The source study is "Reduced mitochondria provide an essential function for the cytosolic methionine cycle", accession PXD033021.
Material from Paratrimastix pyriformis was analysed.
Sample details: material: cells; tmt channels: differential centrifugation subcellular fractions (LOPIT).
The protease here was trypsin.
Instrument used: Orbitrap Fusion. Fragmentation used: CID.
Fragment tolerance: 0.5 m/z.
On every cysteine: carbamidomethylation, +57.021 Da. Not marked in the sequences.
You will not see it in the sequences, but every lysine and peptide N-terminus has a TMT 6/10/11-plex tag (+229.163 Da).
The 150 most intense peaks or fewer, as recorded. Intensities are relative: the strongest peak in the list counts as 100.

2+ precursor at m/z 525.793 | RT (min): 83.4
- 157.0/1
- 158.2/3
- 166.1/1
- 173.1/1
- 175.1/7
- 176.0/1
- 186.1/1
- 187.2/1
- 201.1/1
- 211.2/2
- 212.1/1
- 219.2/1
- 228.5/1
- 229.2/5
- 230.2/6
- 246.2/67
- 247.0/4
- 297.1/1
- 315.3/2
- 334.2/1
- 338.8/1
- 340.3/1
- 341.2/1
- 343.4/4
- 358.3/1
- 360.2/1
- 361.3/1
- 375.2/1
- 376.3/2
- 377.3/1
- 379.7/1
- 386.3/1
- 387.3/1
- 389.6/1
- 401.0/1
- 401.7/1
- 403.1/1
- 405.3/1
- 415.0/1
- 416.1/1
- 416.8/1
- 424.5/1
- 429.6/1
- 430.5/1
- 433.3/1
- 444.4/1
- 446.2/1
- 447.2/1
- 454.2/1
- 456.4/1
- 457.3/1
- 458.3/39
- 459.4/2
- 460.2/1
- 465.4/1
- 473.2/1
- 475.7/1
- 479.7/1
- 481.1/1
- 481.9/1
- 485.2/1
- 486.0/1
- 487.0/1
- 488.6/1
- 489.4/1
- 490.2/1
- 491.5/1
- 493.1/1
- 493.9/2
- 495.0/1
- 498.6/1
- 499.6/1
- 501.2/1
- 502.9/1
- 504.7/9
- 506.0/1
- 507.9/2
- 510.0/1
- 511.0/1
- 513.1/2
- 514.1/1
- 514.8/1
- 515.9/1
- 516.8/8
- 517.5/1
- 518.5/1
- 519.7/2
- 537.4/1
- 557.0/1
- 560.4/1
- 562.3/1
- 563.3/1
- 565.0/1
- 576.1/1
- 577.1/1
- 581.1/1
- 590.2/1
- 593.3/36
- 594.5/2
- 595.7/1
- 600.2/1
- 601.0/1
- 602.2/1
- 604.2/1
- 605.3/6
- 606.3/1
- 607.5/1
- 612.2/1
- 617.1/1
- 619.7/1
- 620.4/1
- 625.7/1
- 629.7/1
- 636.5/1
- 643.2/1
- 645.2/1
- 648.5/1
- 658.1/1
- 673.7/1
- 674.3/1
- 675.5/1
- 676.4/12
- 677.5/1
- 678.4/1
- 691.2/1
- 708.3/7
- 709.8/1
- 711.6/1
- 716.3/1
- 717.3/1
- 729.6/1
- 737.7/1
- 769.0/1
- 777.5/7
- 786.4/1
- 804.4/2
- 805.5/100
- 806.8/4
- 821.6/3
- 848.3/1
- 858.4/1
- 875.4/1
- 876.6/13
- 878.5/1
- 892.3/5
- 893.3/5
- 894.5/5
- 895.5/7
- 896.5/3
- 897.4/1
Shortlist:
- LDFAEAR | 99%
PTMs: only the fixed ones; Chemical formula: C44[13C]4H76N11[15N]O14; Bond coverage: 6 of 6; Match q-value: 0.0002; Protein match: Nucleolin S homeolog (PAPYR_8034, A0ABQ8UBH7); Species: Paratrimastix pyriformis; Neutral mass: 1049.571 Da; Stretches of unproven order: none
Annotated peaks:
m/z 158.2: y1-NH3
m/z 175.1: y1
m/z 229.2: y2-NH3
m/z 246.2: y2
m/z 343.4: b1
m/z 458.3: b2
m/z 459.4: b2 M+1
m/z 516.8: parent-H2O++
m/z 593.3: y5
m/z 594.5: y5 M+1
m/z 605.3: b3
m/z 606.3: b3 M+1
m/z 676.4: b4
m/z 677.5: b4 M+1
m/z 708.3: y6
m/z 777.5: a5
m/z 805.5: b5
m/z 876.6: b6